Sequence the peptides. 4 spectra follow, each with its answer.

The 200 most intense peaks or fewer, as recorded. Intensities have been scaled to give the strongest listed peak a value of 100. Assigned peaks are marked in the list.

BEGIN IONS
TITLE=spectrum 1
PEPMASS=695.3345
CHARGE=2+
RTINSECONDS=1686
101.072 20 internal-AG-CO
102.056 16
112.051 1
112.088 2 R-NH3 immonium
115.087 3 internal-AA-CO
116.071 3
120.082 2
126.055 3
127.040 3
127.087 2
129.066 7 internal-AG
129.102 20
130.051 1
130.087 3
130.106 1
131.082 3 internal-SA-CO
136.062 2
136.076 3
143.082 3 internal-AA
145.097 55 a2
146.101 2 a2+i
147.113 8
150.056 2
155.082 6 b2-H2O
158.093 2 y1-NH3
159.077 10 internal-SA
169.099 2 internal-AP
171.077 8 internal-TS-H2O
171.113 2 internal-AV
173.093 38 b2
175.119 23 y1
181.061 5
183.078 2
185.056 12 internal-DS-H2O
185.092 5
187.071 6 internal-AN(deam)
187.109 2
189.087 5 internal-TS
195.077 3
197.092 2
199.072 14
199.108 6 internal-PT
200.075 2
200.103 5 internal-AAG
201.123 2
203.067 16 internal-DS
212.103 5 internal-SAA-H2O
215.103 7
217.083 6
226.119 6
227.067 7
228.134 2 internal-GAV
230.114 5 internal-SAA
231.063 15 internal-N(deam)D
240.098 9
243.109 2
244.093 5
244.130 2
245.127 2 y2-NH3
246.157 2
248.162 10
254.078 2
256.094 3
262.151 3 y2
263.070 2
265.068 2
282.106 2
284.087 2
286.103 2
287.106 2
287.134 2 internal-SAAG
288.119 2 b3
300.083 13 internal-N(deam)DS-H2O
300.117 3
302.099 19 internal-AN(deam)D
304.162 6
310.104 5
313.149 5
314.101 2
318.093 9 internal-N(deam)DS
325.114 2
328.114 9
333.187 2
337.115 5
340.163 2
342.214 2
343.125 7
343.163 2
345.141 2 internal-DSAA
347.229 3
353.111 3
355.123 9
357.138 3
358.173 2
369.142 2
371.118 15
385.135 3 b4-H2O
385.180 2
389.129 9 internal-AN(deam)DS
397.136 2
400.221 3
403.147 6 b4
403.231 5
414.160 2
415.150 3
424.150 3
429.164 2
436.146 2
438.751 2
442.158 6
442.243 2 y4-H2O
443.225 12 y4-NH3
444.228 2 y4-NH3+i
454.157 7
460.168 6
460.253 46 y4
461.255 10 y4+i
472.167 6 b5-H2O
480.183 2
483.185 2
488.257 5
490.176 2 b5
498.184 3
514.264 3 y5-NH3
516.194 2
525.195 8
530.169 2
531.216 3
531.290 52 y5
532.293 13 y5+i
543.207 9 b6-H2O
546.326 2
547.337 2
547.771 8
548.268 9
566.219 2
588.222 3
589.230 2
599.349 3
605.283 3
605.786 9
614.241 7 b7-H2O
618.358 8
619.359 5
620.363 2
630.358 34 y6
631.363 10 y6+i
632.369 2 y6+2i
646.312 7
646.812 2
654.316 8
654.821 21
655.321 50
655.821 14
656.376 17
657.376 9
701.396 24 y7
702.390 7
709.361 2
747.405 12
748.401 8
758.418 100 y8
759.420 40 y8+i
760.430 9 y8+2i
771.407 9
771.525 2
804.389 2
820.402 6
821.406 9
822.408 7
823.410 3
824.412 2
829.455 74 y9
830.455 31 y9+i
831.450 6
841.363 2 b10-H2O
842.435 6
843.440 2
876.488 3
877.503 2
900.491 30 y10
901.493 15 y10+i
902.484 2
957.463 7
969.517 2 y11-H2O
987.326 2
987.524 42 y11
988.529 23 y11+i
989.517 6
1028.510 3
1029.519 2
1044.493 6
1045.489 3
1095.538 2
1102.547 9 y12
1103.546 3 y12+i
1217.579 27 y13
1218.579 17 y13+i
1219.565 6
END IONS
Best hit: TAN(deam)DSAAGAVAPTSR
Estimated probability: 99%

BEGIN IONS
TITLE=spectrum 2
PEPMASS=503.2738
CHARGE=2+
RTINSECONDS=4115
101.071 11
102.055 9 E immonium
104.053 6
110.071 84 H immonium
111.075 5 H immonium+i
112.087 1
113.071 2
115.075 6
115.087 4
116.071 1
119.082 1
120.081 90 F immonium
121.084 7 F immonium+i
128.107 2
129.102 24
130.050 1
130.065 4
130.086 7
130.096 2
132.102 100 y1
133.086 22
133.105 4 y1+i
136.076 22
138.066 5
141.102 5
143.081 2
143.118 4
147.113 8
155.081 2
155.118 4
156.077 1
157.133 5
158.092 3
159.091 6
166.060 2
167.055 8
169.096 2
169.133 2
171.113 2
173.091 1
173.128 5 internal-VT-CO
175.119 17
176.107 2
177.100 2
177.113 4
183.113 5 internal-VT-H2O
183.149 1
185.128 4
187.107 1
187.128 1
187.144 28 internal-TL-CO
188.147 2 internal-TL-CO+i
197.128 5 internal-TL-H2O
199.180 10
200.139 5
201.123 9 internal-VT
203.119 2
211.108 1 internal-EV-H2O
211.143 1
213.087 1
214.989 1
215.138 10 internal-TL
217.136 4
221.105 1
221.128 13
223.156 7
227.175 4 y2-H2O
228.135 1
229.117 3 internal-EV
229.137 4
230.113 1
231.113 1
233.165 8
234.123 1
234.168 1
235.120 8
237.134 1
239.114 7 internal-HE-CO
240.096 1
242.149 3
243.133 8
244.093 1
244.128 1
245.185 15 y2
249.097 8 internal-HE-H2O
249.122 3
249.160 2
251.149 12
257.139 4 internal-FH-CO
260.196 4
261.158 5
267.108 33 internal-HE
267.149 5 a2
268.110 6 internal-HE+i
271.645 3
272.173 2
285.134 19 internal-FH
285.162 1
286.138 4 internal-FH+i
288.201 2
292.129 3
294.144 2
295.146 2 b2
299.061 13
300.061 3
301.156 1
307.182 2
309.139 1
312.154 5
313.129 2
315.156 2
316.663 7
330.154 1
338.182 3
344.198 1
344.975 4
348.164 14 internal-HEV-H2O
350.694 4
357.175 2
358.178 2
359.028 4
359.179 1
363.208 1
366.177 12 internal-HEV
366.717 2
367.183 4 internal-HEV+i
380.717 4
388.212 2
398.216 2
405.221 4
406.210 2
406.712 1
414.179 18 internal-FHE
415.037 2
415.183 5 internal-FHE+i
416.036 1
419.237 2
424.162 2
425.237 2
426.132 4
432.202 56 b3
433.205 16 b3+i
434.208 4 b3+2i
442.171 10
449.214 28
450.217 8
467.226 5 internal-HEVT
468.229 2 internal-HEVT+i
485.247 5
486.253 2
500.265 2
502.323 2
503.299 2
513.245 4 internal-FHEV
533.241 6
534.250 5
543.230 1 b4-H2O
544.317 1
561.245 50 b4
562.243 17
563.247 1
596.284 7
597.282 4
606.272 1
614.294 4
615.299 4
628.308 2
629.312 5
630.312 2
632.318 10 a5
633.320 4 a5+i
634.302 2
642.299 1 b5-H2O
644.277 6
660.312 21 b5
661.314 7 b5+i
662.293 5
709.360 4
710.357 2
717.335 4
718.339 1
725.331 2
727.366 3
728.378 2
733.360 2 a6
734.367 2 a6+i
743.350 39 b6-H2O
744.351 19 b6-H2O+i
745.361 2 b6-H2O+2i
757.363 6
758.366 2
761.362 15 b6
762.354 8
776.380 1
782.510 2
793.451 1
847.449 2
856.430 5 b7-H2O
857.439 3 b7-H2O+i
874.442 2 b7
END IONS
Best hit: FFHEVTLI
Estimated probability: 95%

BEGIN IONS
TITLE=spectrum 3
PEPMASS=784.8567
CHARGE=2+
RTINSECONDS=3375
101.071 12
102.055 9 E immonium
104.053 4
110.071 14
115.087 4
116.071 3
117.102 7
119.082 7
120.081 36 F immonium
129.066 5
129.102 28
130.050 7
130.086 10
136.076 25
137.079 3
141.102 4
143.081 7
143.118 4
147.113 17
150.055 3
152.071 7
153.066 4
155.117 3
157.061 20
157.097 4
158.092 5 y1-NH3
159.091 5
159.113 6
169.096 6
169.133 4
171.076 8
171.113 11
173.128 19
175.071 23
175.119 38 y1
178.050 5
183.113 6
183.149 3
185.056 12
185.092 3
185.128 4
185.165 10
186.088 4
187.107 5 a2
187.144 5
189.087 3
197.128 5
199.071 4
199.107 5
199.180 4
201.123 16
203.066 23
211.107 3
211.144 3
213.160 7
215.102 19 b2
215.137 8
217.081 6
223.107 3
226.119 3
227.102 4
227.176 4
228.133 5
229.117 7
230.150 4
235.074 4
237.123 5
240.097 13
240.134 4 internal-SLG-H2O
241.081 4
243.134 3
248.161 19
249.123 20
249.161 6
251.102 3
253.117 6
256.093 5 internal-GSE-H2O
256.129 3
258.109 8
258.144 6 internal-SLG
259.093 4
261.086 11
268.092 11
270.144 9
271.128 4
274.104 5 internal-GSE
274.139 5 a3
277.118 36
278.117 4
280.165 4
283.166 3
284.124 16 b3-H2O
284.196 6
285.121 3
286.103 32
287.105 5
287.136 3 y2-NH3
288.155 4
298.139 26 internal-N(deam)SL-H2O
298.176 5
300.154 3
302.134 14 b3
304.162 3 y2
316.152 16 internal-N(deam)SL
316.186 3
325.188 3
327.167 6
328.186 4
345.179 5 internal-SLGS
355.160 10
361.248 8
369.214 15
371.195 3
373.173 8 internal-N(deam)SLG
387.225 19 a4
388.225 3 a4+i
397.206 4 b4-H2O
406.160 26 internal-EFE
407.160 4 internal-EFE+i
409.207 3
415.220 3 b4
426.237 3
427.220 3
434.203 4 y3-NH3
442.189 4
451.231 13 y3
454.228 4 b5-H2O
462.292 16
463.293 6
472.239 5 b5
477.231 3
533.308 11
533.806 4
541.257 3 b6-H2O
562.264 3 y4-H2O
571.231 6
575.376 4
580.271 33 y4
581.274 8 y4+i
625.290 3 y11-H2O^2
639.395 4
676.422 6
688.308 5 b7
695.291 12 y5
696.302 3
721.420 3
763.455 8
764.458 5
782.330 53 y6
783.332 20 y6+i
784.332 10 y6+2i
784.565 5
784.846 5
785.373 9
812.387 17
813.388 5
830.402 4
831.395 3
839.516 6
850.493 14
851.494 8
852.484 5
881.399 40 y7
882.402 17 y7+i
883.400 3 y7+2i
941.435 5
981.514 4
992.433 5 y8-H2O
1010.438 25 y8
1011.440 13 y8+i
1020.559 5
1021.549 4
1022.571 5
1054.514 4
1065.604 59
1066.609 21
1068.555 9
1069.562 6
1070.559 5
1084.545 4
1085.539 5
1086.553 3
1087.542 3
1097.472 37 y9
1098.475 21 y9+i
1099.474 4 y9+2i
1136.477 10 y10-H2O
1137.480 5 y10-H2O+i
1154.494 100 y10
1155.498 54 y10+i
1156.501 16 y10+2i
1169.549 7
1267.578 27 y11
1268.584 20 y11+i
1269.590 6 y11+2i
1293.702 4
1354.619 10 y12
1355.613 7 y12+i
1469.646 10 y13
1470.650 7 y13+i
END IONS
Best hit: VN(deam)SLGSEVSDEFER
Estimated probability: 99%

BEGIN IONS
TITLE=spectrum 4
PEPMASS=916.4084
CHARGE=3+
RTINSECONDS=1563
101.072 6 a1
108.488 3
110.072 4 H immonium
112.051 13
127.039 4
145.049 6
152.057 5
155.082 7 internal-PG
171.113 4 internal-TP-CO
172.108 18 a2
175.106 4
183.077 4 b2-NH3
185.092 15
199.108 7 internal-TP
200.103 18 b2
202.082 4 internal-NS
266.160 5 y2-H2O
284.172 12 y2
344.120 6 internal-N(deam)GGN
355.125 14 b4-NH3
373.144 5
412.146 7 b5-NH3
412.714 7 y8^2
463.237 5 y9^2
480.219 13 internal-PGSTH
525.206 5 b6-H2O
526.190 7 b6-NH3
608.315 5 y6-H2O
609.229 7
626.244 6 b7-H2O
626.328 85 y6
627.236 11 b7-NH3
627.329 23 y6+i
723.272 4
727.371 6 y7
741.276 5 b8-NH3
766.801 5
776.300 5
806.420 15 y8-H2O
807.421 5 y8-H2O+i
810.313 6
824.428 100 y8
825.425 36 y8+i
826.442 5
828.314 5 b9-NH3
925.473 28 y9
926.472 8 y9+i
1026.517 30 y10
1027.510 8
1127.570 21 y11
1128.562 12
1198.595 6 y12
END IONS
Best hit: QAN(deam)GGNTNSSTGSGGGNSATTTPTPGSTHK
Estimated probability: 90%

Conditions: Sample species: Drosophila melanogaster. Protease: trypsin. How were the spectra acquired? On Q Exactive, using HCD.